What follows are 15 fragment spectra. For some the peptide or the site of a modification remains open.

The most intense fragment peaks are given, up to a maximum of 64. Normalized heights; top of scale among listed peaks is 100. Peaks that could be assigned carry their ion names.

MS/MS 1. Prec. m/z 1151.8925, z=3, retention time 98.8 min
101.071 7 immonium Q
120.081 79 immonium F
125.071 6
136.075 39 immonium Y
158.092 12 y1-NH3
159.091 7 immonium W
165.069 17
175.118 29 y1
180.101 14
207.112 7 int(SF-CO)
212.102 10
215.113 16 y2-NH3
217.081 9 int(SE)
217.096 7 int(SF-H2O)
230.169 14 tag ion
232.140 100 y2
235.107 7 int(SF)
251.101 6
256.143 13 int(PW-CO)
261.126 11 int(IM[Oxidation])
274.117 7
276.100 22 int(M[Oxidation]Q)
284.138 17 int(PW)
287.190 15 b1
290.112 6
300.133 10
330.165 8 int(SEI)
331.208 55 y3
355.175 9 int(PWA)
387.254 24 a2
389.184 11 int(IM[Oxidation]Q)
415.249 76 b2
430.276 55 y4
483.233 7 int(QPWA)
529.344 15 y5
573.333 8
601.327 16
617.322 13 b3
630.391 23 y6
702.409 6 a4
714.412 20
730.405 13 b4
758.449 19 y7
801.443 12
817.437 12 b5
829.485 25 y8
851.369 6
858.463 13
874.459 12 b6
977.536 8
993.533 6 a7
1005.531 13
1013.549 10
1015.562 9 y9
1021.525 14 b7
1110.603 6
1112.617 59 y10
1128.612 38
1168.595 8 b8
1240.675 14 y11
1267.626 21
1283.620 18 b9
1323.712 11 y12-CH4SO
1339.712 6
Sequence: [TMT6plex]-GQW[Oxidation]LSGFFDYGSFSEIM[Oxidation]QPWAQTVVVGR
Conf.: 65%

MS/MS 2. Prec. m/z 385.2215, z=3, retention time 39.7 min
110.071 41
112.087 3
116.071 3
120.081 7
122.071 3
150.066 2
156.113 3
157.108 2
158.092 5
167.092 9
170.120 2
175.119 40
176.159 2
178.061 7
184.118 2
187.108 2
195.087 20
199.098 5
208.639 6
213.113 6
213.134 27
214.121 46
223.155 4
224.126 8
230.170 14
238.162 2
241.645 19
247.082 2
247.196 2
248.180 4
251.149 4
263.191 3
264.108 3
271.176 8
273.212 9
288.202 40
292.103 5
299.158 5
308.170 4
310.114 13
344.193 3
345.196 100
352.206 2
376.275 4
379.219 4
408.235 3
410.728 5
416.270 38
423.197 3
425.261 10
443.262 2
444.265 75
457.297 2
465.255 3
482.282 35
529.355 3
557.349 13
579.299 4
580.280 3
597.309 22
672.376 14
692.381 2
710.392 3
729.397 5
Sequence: unassigned

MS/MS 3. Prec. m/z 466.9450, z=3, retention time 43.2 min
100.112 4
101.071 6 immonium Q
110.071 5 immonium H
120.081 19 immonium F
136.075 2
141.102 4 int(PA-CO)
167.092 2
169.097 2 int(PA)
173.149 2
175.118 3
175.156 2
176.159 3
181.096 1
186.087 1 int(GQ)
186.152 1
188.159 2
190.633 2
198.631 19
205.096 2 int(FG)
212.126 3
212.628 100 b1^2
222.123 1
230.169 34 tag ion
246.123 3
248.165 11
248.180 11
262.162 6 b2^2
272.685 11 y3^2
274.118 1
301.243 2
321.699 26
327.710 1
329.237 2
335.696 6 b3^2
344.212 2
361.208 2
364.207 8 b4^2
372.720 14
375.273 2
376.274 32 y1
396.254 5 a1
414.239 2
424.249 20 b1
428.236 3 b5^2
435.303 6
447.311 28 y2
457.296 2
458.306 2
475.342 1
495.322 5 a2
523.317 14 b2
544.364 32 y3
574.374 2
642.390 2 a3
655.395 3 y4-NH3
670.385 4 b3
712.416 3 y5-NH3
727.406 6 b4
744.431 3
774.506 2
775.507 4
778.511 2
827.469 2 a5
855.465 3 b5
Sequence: [TMT6plex]-H[Carbamidomethyl]VFGQPAK[TMT6plex]
Conf.: 90%
Modified residues: a TMT 6/10/11-plex tag on the N-terminus, carbamidomethylation on H1 and a TMT 6/10/11-plex tag on K8 | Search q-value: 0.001 | Source protein: Coronin-1A (Coro1a, O89053) | Position in protein: 13-20

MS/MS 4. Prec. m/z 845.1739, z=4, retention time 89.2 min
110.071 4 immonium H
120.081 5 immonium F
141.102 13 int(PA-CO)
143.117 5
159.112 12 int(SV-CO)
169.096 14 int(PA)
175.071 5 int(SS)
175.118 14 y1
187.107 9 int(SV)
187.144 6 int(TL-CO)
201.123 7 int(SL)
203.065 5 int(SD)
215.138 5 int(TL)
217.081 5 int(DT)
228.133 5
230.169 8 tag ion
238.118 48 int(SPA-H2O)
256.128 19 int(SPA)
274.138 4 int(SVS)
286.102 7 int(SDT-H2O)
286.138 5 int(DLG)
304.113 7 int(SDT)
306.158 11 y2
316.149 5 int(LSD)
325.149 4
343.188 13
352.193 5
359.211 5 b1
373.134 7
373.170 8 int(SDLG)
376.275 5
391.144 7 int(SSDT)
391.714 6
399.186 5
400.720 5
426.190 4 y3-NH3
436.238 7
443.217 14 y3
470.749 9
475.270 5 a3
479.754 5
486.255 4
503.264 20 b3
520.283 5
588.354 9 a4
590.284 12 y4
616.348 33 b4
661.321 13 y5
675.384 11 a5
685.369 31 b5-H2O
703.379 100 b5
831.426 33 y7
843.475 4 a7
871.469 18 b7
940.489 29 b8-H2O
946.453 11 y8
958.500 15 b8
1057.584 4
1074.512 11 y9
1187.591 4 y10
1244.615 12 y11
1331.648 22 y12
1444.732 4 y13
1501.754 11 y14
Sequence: [TMT6plex]-EGSLSPASVSSDTLSDLGISGLQDGLAFHMR picked at isotope +1
Conf.: 99%
Modified residues: a TMT 6/10/11-plex tag on the N-terminus | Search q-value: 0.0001 | Source protein: Acetyl-CoA carboxylase 1 (Acaca, Q5SWU9) | Position in protein: 45-75

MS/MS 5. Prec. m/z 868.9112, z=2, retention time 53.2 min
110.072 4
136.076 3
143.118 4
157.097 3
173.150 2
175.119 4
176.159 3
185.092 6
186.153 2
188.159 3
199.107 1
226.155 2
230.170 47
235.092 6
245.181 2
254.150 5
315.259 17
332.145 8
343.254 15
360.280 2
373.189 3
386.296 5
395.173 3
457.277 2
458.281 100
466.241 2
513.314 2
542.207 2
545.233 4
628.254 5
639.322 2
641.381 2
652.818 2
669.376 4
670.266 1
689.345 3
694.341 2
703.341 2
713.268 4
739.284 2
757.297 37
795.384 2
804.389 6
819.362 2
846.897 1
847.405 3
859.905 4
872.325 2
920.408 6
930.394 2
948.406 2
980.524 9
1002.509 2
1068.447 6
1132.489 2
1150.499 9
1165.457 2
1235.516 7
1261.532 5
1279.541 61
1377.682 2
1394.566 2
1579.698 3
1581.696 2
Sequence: unidentified

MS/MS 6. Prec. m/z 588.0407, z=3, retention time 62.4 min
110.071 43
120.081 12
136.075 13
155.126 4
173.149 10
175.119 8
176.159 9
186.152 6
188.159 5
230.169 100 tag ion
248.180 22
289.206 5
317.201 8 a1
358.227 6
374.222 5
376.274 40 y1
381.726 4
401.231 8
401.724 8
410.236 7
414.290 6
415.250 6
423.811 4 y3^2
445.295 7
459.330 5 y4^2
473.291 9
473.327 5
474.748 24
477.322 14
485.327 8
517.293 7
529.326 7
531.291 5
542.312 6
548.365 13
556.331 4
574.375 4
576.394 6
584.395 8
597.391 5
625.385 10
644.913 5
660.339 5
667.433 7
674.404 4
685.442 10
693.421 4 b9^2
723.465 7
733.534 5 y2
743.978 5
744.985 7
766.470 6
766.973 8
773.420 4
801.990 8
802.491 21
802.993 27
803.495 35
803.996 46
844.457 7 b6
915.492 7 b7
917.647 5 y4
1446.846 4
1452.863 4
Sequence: [TMT6plex]-DTGELVALK[TMT6plex]K[TMT6plex] picked at isotope +1
Conf.: 40%
Next best: [TMT6plex]-MLPC[Carbamidomethyl]LAIK[TMT6plex]K[TMT6plex] picked at isotope +1 [10%]

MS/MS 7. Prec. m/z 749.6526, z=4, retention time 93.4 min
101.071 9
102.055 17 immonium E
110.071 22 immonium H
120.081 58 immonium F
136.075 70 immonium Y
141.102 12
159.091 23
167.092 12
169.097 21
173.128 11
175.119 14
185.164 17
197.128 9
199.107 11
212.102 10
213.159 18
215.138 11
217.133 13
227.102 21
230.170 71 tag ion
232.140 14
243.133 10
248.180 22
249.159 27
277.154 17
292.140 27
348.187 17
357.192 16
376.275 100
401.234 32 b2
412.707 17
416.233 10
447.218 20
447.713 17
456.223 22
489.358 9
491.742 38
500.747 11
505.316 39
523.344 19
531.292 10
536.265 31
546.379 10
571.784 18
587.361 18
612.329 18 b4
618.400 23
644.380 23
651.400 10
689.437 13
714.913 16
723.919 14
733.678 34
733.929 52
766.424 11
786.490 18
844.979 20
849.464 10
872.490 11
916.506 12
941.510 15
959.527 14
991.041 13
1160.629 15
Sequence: [TMT6plex]-GNPNTESAAALVIYLPEVAPHPVYFP
Conf.: 45%

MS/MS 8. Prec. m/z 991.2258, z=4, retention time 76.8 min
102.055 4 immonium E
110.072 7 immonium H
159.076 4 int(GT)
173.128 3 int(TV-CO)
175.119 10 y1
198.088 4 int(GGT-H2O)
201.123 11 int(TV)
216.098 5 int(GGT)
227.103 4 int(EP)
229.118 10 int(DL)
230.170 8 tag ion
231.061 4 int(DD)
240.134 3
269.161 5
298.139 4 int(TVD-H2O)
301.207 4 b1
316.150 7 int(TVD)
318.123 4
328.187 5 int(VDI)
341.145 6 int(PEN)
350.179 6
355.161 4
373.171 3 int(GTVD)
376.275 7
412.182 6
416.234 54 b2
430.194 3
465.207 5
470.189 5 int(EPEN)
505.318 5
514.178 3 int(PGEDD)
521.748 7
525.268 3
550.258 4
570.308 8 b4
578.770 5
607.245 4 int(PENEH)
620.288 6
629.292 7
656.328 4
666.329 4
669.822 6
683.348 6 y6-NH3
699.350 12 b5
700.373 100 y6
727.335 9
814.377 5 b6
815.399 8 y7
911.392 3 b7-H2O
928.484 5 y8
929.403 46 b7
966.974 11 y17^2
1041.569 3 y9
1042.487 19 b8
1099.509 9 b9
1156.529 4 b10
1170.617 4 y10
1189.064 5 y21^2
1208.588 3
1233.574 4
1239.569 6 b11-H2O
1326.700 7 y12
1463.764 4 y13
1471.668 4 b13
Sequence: [TMT6plex]-ADPGEDDLGGTVDIVESEPENEHGVELLDPNNSIR picked at isotope +1
Conf.: 99%
Modified residues: a TMT 6/10/11-plex tag on the N-terminus | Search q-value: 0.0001 | Source protein: Zinc finger X-chromosomal protein (Zfx, P17012) | Position in protein: 253-287

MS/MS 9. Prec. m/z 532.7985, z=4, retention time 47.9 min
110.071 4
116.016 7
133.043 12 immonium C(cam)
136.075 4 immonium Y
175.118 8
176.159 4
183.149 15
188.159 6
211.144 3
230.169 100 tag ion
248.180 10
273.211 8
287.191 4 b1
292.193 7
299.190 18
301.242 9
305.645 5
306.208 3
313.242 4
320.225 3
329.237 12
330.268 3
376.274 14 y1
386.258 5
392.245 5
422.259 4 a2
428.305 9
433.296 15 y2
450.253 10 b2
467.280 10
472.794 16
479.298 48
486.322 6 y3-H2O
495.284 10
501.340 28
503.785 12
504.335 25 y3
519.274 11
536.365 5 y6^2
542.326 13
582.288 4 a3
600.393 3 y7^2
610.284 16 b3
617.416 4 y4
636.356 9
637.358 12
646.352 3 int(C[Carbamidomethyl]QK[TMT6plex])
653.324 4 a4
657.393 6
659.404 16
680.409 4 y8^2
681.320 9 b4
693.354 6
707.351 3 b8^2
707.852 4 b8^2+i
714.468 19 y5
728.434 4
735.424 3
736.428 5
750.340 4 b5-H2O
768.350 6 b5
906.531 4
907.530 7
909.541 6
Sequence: [TMT6plex]-GYC[Carbamidomethyl]ASC[Carbamidomethyl]QK[TMT6plex]PIAGK[TMT6plex] picked at isotope +1
Conf.: 99%
Modified residues: a TMT 6/10/11-plex tag on the N-terminus, carbamidomethylation on C3, carbamidomethylation on C6, a TMT 6/10/11-plex tag on K8 and a TMT 6/10/11-plex tag on K13 | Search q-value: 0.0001 | Source protein: Leupaxin (Lpxn, Q99N69) | Position in protein: 150-162

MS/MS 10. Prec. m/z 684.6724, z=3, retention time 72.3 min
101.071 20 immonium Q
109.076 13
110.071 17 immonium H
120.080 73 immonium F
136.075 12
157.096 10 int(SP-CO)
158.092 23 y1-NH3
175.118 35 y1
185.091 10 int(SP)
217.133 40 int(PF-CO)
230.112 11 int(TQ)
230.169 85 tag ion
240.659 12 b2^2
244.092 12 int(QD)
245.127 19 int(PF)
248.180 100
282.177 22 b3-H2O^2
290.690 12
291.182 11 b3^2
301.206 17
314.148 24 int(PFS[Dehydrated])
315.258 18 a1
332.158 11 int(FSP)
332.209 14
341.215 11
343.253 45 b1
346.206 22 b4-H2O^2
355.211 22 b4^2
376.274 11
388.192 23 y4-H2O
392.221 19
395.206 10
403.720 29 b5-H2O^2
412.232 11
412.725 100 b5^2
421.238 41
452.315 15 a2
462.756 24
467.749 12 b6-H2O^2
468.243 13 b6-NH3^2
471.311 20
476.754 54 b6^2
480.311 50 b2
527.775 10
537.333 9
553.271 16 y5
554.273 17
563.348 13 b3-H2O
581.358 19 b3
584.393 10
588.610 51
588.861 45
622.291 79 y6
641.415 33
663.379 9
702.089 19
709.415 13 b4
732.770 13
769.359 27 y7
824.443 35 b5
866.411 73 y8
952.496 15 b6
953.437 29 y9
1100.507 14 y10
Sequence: [TMT6plex]-LHTQDQFSPFS[Dehydrated]FSSGR
Conf.: 45%
Next best: [TMT6plex]-LHTQDQFSPFSFS[Dehydrated]SGR [20%]; [TMT6plex]-LHTQDQFSPFSFSS[Dehydrated]GR [20%]
Source protein: Methylcrotonoyl-CoA carboxylase subunit alpha, mitochondrial (Mccc1, Q99MR8) | Position in protein: 524-539

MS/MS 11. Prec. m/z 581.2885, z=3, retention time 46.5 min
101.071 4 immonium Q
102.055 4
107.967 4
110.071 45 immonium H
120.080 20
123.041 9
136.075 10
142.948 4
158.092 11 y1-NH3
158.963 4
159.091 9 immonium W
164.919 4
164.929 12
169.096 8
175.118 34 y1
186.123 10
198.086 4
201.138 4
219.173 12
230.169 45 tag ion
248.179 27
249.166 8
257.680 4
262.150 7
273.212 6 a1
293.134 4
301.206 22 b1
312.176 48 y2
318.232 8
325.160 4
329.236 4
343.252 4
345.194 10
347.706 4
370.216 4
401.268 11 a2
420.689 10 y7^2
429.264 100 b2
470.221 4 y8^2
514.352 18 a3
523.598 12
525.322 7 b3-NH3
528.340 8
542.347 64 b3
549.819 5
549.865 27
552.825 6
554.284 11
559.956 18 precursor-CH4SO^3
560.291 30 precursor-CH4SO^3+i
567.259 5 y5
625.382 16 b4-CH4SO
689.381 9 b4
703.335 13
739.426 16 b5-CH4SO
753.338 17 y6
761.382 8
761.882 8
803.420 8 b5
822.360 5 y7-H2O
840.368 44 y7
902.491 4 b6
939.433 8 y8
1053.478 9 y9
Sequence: [TMT6plex]-AQIM[Oxidation]NVSWS[Dehydrated]ADHR
Conf.: 65%
Next best: [TMT6plex]-AQIM[Oxidation]NVSWSAD[Dehydrated]HR [20%]
Source protein: Lipoamide acyltransferase component of branched-chain alpha-keto acid dehydrogenase complex, mitochondrial (Dbt, P53395) | Position in protein: 441-453

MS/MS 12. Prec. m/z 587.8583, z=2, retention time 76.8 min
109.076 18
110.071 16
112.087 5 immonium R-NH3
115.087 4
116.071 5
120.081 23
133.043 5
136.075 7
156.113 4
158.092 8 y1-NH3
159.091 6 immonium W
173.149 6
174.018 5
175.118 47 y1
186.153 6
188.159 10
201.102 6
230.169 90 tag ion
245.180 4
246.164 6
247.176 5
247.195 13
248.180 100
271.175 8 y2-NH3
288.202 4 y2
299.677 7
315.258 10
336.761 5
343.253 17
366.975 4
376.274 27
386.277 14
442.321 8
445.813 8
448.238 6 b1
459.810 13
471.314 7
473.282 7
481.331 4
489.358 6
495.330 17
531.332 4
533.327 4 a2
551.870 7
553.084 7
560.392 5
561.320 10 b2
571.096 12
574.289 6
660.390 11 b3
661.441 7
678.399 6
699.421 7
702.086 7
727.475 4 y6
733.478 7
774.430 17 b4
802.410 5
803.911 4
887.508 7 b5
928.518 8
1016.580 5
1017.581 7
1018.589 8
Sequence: [TMT6plex]-W[Dioxidation]IVNLIR
Conf.: 90%
Modified residues: a TMT 6/10/11-plex tag on the N-terminus and dioxidation on W1 | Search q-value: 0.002 | Source protein: Eukaryotic translation initiation factor 3 subunit E (Eif3e, P60229) | Position in protein: 370-376

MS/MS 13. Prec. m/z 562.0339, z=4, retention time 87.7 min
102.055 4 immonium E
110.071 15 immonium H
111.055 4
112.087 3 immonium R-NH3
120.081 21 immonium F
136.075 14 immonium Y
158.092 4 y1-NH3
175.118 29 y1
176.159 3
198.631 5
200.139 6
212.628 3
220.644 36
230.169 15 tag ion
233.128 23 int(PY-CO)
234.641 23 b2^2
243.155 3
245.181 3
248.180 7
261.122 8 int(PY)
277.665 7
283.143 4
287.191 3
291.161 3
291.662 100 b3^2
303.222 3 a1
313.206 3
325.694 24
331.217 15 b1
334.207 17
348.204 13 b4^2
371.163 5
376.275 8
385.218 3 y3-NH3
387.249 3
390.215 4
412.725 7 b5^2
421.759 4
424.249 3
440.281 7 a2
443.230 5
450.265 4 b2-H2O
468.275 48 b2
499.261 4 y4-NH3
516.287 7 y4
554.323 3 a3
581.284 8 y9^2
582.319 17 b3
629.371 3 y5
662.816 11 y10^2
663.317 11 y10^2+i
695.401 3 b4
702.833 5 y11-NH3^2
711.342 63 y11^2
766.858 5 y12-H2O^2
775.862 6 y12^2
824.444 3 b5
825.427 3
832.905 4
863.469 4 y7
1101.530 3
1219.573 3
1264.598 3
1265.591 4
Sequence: [TMT6plex]-THNLEPYFESFINNLR with a sodium ion in place of a proton (+21.982 Da) (unlocalised)
Conf.: 90%
Source protein: Keratin, type II cytoskeletal 1 (KRT1, P04264) | Position in protein: 224-239

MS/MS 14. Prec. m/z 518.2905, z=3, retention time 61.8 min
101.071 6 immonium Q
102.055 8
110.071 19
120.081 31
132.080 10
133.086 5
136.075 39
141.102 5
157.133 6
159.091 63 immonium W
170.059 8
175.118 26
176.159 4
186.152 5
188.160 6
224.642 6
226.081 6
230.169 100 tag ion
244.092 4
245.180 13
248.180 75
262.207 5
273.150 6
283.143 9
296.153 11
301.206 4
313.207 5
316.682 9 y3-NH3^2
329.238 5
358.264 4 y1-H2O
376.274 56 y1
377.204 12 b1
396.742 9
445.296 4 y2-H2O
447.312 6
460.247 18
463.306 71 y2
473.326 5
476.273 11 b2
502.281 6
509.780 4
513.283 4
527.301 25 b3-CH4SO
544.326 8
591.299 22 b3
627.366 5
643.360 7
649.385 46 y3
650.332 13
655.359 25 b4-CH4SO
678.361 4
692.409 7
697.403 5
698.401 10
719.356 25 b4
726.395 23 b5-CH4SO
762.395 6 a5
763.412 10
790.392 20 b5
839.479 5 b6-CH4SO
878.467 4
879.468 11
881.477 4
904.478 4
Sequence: [TMT6plex]-M[Oxidation]VDQAIWSK[TMT6plex] picked at isotope +1
Conf.: 99%
Modified residues: a TMT 6/10/11-plex tag on the N-terminus, oxidation on M1 and a TMT 6/10/11-plex tag on K9 | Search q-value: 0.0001 | Source protein: Actin-related protein 8 (Actr8, Q8R2S9) | Position in protein: 112-120

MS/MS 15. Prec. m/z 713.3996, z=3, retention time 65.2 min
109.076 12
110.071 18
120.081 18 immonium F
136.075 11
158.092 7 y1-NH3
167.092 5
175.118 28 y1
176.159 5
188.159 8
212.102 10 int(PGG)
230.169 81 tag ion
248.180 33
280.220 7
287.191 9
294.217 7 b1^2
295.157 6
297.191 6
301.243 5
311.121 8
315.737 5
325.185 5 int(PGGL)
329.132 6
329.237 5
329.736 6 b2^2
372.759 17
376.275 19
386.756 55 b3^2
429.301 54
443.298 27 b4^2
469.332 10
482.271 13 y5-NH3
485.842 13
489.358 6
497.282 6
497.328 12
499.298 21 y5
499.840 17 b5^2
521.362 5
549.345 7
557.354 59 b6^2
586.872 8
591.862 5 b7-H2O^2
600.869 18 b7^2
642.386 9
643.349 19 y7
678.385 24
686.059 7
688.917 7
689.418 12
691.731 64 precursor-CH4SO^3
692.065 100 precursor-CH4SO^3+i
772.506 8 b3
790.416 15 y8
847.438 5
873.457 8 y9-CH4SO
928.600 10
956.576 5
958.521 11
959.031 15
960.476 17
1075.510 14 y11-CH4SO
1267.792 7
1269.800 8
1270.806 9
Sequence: [TMT6plex]-K[TMT6plex]ANLLDSM[Oxidation]FGSPGGLR picked at isotope +1
Conf.: 99%
Modified residues: a TMT 6/10/11-plex tag on the N-terminus, a TMT 6/10/11-plex tag on K1 and oxidation on M8 | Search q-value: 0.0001 | Source protein: POZ (BTB) and AT hook-containing zinc finger 1 (Patz1, Q5NBY9) | Position in protein: 272-287

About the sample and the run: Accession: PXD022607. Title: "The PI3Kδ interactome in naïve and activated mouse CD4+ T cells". The sample was obtained from Mus musculus. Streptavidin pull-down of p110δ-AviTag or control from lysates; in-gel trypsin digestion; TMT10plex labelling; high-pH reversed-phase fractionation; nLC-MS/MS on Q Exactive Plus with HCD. Conditions of this sample: material: CD4+ T cell blasts; extract: streptavidin affinity purification; mixed: p110δ-AviTag vs control pull-down, unstimulated vs TCR-stimulated. Protease: trypsin. Mass spectrometer: Q Exactive Plus. Fragmentation method: HCD.